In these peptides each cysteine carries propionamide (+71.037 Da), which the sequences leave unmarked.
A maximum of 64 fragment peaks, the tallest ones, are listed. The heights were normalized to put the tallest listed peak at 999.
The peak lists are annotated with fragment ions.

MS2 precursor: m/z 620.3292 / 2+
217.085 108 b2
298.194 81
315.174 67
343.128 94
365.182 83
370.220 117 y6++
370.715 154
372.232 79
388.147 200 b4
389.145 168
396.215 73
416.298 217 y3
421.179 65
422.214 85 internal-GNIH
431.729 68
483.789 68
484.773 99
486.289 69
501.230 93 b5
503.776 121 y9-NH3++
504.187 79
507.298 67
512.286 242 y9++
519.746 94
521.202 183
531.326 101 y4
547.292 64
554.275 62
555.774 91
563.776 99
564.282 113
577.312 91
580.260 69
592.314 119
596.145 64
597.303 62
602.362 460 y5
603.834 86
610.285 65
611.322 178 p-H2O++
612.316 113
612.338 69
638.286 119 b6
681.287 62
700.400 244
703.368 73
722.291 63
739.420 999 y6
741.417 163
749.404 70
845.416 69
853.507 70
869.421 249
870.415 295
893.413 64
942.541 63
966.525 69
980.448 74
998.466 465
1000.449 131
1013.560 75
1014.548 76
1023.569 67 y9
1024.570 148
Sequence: SEGNIHADKIR (prob. 0.99)
PTMs: none
Chemical formula: C51H86N18O18
Error: +5.7 ppm
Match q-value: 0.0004
Protein: Spectrin beta chain, non-erythrocytic 2 (SPTBN2, O15020)
Location: 1240-1250
Species: Homo sapiens
Stretches of unproven order: S1-E2, G3-N4, K9-R11

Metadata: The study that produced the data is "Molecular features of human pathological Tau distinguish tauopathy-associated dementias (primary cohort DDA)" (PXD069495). The sample was taken from Homo sapiens. Cleaved with trypsin. Measured on timsTOF Pro.